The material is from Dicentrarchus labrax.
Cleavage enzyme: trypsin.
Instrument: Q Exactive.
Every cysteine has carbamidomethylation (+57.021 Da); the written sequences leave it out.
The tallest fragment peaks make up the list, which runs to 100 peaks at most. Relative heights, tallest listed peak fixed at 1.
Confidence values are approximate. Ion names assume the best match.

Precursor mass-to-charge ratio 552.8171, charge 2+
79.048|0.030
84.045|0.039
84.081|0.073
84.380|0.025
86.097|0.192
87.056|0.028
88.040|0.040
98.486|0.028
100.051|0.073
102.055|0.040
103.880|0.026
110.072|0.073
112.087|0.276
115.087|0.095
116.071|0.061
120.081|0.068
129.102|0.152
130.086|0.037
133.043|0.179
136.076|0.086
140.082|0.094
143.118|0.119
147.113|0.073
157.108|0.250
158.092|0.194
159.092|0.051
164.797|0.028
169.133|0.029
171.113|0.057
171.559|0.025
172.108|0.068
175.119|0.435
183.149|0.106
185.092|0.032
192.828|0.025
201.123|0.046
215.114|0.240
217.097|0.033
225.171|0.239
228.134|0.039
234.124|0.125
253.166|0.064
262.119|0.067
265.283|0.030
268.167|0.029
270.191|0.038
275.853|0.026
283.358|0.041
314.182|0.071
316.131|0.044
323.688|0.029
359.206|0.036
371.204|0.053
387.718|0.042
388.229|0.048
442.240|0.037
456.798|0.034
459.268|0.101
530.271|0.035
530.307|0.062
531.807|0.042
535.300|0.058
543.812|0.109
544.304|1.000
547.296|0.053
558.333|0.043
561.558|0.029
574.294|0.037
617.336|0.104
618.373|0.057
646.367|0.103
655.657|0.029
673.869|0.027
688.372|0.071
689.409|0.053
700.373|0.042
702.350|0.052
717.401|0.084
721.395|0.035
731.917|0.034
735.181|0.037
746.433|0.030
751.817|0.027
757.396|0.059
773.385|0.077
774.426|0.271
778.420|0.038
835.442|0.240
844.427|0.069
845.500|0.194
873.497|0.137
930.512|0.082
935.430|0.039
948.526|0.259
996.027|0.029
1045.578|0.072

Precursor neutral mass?
The calculation (m/z − 1.00728) × 2 returns 1103.620 Da.

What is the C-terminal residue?
Arginine, R.

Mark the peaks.
175.12,y1 +R
388.23,y4 +GVG
459.27,y5 +A
558.33,y6 +V
721.40,y7 +Y
778.42,y8 +G
835.44,y9 +G
948.53,y10 +L
270.19,b2 +RL
547.30,b5 +GGY
646.37,b6 +V
323.69,b6 2+
717.40,b7 +A
359.21,b7 2+
774.43,b8 +G
387.72,b8 2+
873.50,b9 +V
930.51,b10 +G
157.11,y1-H2O
158.09,y1-NH3
215.11,y2-NH3
314.18,y3-NH3
371.20,y4-NH3
442.24,y5-NH3
253.17,b2-NH3
530.27,b5-NH3
700.37,b7-NH3
757.40,b8-NH3
618.37,a6
689.41,a7
746.43,a8
845.50,a9
543.81,p-H2O 2+
544.30,p-NH3 2+
143.12,int LG-CO
171.11,int LG
228.13,int LGG
86.10,imm(L/I)
112.09,imm(R-NH3)
136.08,imm(Y)

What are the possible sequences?
  RLGGYVAGVGR - 99%

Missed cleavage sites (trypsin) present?
1 found, after R1.

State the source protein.
Regucalcin (rgn, A0A8P4GAU6), residues 66 to 76.

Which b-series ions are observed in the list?
b2, b5, b6, b7, b8, b9 and b10.